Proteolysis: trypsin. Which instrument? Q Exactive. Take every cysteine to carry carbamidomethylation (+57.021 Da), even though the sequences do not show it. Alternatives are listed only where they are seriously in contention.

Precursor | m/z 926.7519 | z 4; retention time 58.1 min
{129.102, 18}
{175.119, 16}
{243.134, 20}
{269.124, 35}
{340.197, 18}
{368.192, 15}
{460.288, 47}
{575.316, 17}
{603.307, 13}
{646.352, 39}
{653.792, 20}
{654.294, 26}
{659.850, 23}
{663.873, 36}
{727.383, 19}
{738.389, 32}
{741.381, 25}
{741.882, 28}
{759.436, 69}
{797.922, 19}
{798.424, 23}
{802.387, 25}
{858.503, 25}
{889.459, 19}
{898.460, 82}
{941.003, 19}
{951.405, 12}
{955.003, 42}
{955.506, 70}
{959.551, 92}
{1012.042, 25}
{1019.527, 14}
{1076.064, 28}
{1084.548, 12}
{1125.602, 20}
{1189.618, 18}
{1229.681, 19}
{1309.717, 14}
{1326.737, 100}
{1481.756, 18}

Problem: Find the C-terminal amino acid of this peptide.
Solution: R, that is, arginine.

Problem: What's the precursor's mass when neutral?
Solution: Neutral mass = 4 × (m/z − 1.00728) = 3702.978 Da.

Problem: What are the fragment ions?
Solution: [(175.119, "y1 +R"), (460.288, "y4 +TAI"), (575.316, "y5 +D"), (646.352, "y6 +A"), (759.436, "y7 +L"), (858.503, "y8 +V"), (959.551, "y9 +T"), (1229.681, "y12 +GNV"), (1326.737, "y13 +P"), (663.873, "y13^2+"), (603.307, "b10^2+"), (659.850, "b11^2+ +I"), (1481.756, "b12 +Y"), (741.381, "b12^2+"), (797.922, "b13^2+ +L"), (898.460, "b16^2+ +SGG"), (955.003, "b17^2+ +I"), (1076.064, "b19^2+ +LE"), (1125.602, "b20^2+ +V"), (1189.618, "b21^2+ +Q"), (1309.717, "y13-17"), (889.459, "b16-18^2+"), (243.134, "internal LE"), (269.124, "internal PGN"), (368.192, "internal PGNV"), (741.882, "b12^2+ isotope"), (798.424, "b13^2+ isotope"), (955.506, "b17^2+ isotope")]

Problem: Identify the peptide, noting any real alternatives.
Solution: IVKQHGHEEFIYLSGGILEVQPGNVTVLADTAIR, high

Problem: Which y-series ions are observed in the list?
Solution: y1, y4, y5, y6, y7, y8, y9, y12 and y13.

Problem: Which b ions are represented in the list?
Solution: b10, b11, b12, b13, b16, b17, b19, b20 and b21.

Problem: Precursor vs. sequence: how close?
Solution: By calculation the m/z is 926.7506, which means an error of +1.4 ppm.